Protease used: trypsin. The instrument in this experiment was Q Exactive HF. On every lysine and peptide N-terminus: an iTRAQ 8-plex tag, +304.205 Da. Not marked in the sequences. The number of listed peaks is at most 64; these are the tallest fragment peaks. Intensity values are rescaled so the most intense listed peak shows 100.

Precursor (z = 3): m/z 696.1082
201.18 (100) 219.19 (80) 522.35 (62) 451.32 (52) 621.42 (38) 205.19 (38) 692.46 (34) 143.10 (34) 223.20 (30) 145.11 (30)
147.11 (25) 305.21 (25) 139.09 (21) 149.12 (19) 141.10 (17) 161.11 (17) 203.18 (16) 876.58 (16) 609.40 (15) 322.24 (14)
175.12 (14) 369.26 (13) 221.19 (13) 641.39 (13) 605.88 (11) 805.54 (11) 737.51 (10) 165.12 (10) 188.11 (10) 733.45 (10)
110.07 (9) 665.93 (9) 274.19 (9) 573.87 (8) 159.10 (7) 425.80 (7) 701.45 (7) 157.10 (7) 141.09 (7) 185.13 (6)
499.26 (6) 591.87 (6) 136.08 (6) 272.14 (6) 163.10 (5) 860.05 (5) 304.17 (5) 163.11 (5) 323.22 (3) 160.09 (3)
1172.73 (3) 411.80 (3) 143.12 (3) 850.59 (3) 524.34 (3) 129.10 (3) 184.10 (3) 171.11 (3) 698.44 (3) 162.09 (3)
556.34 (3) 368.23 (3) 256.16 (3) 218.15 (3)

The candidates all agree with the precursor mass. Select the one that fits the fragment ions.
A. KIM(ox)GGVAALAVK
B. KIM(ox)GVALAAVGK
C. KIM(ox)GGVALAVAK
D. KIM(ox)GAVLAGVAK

Candidate C, KIM(ox)GGVALAVAK.

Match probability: 99%
Fragment annotation:
mz,ion
522.35,y2
451.32,y1
621.42,y3
692.46,y4
305.21,whole tag
876.58,y6
369.26,b1++
641.39,b7++
605.88,b6++
805.54,y5
737.51,b1
733.45,b9++
425.80,b2++
1172.73,y10-CH4SO
850.59,b2
556.34,b5++
256.16,int. ALA